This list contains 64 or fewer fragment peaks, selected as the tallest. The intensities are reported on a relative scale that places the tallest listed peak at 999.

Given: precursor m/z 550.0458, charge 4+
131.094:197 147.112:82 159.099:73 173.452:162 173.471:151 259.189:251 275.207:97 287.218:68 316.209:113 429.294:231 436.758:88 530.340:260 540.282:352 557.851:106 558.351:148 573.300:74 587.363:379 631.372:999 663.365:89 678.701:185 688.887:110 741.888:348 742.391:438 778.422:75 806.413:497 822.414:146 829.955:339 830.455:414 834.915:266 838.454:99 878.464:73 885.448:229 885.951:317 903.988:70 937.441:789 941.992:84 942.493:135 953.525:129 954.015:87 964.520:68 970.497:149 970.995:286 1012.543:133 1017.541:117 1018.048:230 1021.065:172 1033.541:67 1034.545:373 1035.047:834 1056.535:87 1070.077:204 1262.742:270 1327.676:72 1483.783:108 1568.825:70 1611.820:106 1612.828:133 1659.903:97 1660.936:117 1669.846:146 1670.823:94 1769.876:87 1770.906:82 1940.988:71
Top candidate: FEVFQPGDYIIREGTIGKK, 99%
PTMs: none | Formula: C102H157N25O29 | Calculated mass: 2196.1579 Da | Precursor mass error: -1.7 ppm | Matched intensity: 78% | Backbone bonds with an ion: 12 of 18 | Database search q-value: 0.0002 | Order not fixed by the main ion series: E2-F4, Q5-G7, Y9-I11
Peak assignments:
| m/z | ion |
|---|---|
| 147.112 | y1 |
| 275.207 | y2 |
| 131.094 | z1 |
| 259.189 | z2 |
| 316.209 | z3 |
| 429.294 | z4 |
| 530.340 | z5 |
| 587.363 | z6 |
| 436.758 | z8²⁺ |
| 631.372 | z11²⁺ |
| 688.887 | z12²⁺ |
| 829.955 | z15²⁺ |
| 1017.541 | z18²⁺ |
| 678.701 | z18³⁺ |
| 540.282 | c4 |
| 822.414 | c7 |
| 937.441 | c8 |
| 741.888 | c12²⁺ |
| 1611.820 | c13 |
| 806.413 | c13²⁺ |
| 834.915 | c14²⁺ |
| 1769.876 | c15 |
| 885.448 | c15²⁺ |
| 941.992 | c16²⁺ |
| 970.497 | c17²⁺ |
| 1034.545 | c18²⁺ |
| 1262.742 | z11+H |
| 1659.903 | z15+H |
| 742.391 | c12²⁺ M+1 |
| 830.455 | z15²⁺ M+1 |
| 885.951 | c15²⁺ M+1 |
| 942.493 | c16²⁺ M+1 |
| 970.995 | c17²⁺ M+1 |
| 1018.048 | z18²⁺ M+1 |
| 1035.047 | c18²⁺ M+1 |
| 1612.828 | c13 M+1 |

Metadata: organism=Mus musculus. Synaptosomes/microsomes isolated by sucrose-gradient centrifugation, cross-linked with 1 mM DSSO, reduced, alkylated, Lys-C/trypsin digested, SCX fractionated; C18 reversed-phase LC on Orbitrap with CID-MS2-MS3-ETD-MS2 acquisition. Recorded for this sample: run type: fraction series; strain: C57BL/6; material: hippocampus; extract: synaptosome fraction; treatment: DSSO cross-linking; fraction: SCX fraction 18. Cleavage enzyme: trypsin. Fragmentation by ETD; spectra measured on LTQ Orbitrap Elite.